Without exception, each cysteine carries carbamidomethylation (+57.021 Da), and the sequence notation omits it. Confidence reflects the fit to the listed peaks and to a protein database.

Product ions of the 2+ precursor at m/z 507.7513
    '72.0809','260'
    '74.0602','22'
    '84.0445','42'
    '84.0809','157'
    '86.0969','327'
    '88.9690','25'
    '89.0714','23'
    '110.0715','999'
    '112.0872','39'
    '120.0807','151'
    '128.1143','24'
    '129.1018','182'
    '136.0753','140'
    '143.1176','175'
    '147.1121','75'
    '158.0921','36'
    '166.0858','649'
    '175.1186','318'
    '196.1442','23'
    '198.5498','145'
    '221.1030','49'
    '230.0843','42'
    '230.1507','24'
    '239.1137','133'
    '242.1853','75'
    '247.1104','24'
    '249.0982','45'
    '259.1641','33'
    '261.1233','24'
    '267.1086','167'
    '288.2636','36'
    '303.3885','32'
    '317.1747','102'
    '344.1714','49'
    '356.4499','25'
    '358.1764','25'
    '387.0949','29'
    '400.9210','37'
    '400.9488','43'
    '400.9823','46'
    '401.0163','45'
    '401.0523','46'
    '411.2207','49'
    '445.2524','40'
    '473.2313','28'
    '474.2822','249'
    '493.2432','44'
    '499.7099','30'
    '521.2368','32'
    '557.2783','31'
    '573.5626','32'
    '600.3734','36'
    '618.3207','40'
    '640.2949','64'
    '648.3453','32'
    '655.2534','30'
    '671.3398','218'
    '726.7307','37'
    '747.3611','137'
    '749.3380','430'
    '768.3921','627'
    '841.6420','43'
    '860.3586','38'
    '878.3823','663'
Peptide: VM(+15.99)PPYYTK (confidence 99%)
Elemental formula: C48H71N9O13S
Calculated mass: 1013.4892 Da
Precursor mass error: -1.1 ppm
Explained intensity: 29%
Bonds covered: 4 of 7
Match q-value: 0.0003
Protein: Spectrin alpha chain (A0A5K4F8H0)
Protein's organism: Schistosoma mansoni
Residues whose order the peaks leave open: V1-M2, P4-Y5, Y6-T7
Ion assignments:
    '72.0809','260' "V immonium"
    '74.0602','22' "T immonium"
    '84.0445','42' "none"
    '84.0809','157' "K-NH3 immonium"
    '86.0969','327' "none"
    '88.9690','25' "none"
    '89.0714','23' "none"
    '110.0715','999' "none"
    '112.0872','39' "none"
    '120.0807','151' "none"
    '128.1143','24' "none"
    '129.1018','182' "y1-H2O"
    '136.0753','140' "Y immonium"
    '143.1176','175' "none"
    '147.1121','75' "y1"
    '158.0921','36' "none"
    '166.0858','649' "none"
    '175.1186','318' "none"
    '196.1442','23' "none"
    '198.5498','145' "none"
    '221.1030','49' "none"
    '230.0843','42' "none"
    '230.1507','24' "y2-H2O"
    '239.1137','133' "none"
    '242.1853','75' "none"
    '247.1104','24' "b2"
    '249.0982','45' "none"
    '259.1641','33' "none"
    '261.1233','24' "none"
    '267.1086','167' "none"
    '288.2636','36' "none"
    '303.3885','32' "none"
    '317.1747','102' "none"
    '344.1714','49' "none"
    '356.4499','25' "none"
    '358.1764','25' "int. PPY"
    '387.0949','29' "none"
    '400.9210','37' "none"
    '400.9488','43' "none"
    '400.9823','46' "none"
    '401.0163','45' "none"
    '401.0523','46' "none"
    '411.2207','49' "y3"
    '445.2524','40' "none"
    '473.2313','28' "none"
    '474.2822','249' "none"
    '493.2432','44' "none"
    '499.7099','30' "none"
    '521.2368','32' "int. PPYY"
    '557.2783','31' "none"
    '573.5626','32' "none"
    '600.3734','36' "none"
    '618.3207','40' "none"
    '640.2949','64' "none"
    '648.3453','32' "none"
    '655.2534','30' "none"
    '671.3398','218' "y5"
    '726.7307','37' "none"
    '747.3611','137' "none"
    '749.3380','430' "b6-H2O"
    '768.3921','627' "y6"
    '841.6420','43' "none"
    '860.3586','38' "none"
    '878.3823','663' "none"

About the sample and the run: Taxonomy: Schistosoma mansoni. Recorded for this sample: material: esophageal fragment of adult worm; time: adult, 45 days after mouse infection. The proteins were cleaved with trypsin. The spectra were recorded on Q Exactive HF.